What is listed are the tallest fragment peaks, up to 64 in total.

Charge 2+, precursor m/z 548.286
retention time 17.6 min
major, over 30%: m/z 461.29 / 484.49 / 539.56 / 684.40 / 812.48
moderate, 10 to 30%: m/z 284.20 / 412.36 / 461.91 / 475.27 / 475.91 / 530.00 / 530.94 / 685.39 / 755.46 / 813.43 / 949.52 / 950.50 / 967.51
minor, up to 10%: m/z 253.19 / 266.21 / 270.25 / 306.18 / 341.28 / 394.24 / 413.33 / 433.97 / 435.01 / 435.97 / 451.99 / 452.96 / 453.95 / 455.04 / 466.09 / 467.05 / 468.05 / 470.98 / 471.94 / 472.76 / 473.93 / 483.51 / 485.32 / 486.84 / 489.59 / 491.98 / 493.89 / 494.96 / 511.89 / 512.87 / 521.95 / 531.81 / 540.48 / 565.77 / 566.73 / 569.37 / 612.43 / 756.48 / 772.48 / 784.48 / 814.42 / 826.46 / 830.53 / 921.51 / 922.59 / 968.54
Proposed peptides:
1. IRNANDAGHK, 99%
Calculated monoisotopic mass: 1094.5581 Da
Share of listed intensity explained: 59%
Cleavages seen: 6 of 9
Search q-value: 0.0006
Residues the ladder does not order: I1-R2, N3-N5
Peak annotations: 284.20 = y2, 341.28 = y3, 412.36 = y4, 826.46 = y8, 270.25 = b2, 569.37 = b5, 684.40 = b6, 755.46 = b7, 812.48 = b8, 949.52 = b9, 475.27 = b9^2, 266.21 = y2-18, 394.24 = y4-18, 253.19 = b2-17, 784.48 = a8, 921.51 = a9, 539.56 = precursor-18^2, 413.33 = y4 M+1, 685.39 = b6 M+1, 756.48 = b7 M+1, 813.43 = b8 M+1, 950.50 = b9 M+1

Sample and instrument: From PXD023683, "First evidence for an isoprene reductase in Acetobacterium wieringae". Experimental condition: organism: enrichment culture (Acetobacterium wieringae and Comamonas sp.); material: cells; medium: H2/bicarbonate minimal medium; treatment: isoprene; time: 10 days. Proteolysis: trypsin. Spectra from Orbitrap Fusion Lumos, fragmentation method HCD. MS2 resolution: low (0.5 m/z tolerance).